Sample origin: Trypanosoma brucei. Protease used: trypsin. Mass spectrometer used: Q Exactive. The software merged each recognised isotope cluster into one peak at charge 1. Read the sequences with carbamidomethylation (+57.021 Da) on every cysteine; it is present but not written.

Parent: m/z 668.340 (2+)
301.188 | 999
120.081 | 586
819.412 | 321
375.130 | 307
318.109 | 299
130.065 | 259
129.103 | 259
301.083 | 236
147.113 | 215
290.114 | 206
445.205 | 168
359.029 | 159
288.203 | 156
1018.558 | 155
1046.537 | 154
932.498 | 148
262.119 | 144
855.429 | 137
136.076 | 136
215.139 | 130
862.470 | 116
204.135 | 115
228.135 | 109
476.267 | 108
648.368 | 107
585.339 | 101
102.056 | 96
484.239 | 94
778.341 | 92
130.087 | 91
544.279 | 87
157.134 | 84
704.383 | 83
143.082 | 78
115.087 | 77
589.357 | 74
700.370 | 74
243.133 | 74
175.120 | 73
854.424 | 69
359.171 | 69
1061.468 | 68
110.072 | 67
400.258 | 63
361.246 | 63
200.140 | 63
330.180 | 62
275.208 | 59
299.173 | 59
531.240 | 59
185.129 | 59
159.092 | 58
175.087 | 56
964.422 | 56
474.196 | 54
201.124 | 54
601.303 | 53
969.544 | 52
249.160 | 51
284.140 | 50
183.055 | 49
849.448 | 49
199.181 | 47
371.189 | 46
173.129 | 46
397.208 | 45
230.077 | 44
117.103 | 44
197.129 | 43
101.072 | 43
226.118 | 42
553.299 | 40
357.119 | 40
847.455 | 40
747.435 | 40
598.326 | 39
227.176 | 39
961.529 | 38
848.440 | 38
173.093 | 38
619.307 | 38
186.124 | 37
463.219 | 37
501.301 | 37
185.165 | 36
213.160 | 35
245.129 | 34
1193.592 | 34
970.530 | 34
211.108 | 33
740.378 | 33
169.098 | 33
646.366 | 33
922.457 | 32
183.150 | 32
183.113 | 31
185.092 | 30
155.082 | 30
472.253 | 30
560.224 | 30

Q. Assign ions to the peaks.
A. [(147.113, "y1 +K"), (361.246, "y3 +TL"), (476.267, "y4 +D"), (589.357, "y5 +L"), (704.383, "y6 +D"), (819.412, "y7 +D"), (932.498, "y8 +I"), (1046.537, "y9 +N"), (143.082, "b2 +AA"), (129.103, "y1-H2O"), (130.087, "y1-NH3"), (115.087, "a2"), (120.081, "imm F")]

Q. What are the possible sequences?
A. AAFNIDDLDTLK
Probability: 0.99